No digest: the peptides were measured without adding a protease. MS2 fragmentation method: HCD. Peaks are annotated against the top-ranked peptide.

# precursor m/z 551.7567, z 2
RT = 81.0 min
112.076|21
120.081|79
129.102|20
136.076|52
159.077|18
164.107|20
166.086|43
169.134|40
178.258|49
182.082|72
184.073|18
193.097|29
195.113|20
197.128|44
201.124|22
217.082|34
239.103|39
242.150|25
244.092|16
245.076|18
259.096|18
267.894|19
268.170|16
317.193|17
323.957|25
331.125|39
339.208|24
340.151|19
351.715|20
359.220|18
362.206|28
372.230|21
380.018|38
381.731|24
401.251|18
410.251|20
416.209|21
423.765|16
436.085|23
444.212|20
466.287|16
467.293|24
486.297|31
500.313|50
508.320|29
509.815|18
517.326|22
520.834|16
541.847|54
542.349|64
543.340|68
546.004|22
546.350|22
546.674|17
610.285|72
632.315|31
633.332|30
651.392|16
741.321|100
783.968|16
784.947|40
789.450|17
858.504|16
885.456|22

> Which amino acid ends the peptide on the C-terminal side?
Y (tyrosine).

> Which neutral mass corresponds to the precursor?
The value is 1101.499 Da, the product of (m/z − 1.00728) and 2.

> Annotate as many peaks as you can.
ion	m/z
y1 +Y	182.08
y2 +G	239.10
y3 +T	340.15
b2 +SE	217.08
b3 +N	331.13
b4 +L	444.21
imm F	120.08
imm Y	136.08

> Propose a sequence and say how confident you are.
- SENLFATTGY - very high

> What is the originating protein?
Nucleoporin Nup37 (NUP37, Q8NFH4), residues 263 to 272.